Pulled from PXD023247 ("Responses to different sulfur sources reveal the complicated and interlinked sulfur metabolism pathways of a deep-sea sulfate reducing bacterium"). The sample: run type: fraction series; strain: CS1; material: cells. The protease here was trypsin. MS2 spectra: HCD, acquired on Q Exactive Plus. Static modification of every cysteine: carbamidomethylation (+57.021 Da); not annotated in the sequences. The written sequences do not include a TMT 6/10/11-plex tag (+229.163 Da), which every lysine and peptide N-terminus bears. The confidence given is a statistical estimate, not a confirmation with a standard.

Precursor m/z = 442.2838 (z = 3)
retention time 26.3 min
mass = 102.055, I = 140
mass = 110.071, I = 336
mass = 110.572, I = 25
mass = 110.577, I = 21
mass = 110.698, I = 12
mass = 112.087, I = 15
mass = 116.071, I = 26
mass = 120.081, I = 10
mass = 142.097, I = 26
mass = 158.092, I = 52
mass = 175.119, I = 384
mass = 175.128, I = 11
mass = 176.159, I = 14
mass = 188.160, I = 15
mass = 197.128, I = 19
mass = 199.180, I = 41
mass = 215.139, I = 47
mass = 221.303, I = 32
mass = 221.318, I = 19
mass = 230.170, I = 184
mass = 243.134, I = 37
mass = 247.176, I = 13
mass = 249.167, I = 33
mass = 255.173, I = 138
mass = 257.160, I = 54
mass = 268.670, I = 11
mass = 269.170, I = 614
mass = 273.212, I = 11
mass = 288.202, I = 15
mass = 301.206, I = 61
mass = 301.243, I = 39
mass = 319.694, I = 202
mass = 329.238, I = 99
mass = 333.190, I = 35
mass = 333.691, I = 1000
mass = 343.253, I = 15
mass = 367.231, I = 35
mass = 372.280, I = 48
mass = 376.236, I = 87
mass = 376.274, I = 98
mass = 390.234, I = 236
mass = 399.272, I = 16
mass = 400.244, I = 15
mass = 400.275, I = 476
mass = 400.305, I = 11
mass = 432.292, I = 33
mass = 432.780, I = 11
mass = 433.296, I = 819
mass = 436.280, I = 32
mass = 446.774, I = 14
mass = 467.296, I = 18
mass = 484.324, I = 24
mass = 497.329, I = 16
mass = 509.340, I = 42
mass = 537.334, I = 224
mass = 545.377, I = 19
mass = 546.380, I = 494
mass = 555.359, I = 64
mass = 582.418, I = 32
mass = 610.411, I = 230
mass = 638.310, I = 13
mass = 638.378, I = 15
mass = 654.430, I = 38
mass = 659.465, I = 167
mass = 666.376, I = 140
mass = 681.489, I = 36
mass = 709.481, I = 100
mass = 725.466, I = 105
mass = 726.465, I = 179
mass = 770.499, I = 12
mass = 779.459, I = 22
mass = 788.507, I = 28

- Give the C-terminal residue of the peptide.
  Lysine [K].

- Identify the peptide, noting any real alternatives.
  AVHELIGK
Probability correct: 0.99

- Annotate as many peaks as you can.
  333.69 b4^2
433.30 y2
269.17 b3^2
546.38 y3
400.28 b2
110.07 imm(H)
390.23 b5^2
537.33 b3
230.17 tag ion
659.47 y4
666.38 b4
102.06 imm(E)
376.27 y1
301.21 b1
372.28 a2
215.14 internal EL-CO
509.34 a3
243.13 internal EL
436.28 parent-H2O^3
788.51 y5
779.46 b5
638.38 a4
446.77 b6^2
770.50 y5-H2O
273.21 a1

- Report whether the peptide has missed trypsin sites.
  No missed cleavages.

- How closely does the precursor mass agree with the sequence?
  Compared with the calculated m/z (442.2833), the error amounts to +1.2 ppm.

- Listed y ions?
  y1, y2, y3, y4 and y5.